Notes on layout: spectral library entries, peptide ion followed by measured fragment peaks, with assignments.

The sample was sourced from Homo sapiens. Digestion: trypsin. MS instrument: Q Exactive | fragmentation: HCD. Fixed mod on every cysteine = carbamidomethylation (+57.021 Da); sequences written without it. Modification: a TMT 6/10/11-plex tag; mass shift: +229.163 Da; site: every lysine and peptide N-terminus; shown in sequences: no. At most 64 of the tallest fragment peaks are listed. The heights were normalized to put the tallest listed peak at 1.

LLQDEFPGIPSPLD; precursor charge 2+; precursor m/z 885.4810
120.081(0.040) <imm(F)>
155.082(0.095) <int(PG)>
157.097(0.039) <int(PS-CO)>
167.081(0.154) <int(PS-H2O)>
183.149(0.561) <int(IP-CO)>
185.092(0.124) <int(PS)>
194.866(0.014)
195.077(0.094)
211.145(0.556) <int(IP)>
214.047(0.014)
230.171(0.242) <cleaved tag>
230.830(0.016)
240.171(0.068)
247.129(0.169) <y2>
248.181(0.027)
264.135(0.116)
264.552(0.013)
268.166(0.041) <int(PGI)>
280.166(0.034) <int(IPS-H2O)>
293.485(0.015)
298.177(0.025) <int(IPS)>
315.260(0.102) <a1>
321.064(0.015)
326.172(0.028) <y3-H2O>
343.255(0.282) <b1>
344.182(1.000) <y3>
361.321(0.016)
367.234(0.033)
376.279(0.018)
382.533(0.016)
388.499(0.018)
395.229(0.070) <int(IPSP)>
395.501(0.016)
413.203(0.026) <y4-H2O>
431.214(0.166) <y4>
434.240(0.025)
441.197(0.027)
456.339(0.257) <b2>
473.365(0.023)
528.268(0.154) <y5>
556.402(0.033) <a3>
584.399(0.142) <b3>
602.408(0.023)
697.902(0.020)
699.425(0.593) <b4>
795.427(0.037) <y8>
800.471(0.165) <a5>
819.701(0.020)
828.468(0.587) <b5>
874.911(0.020)
904.065(0.022)
947.541(0.283) <a6>
974.535(0.028)
975.535(0.444) <b6>
995.728(0.021)
1072.590(0.035) <b7>
1073.580(0.024)
1129.613(0.312) <b8>
1131.631(0.062)
1214.703(0.079) <a9>
1215.706(0.089) <a9 isotope>
1242.699(0.103) <b9>
1247.305(0.024)
1547.697(0.026)
Probability correct: 99%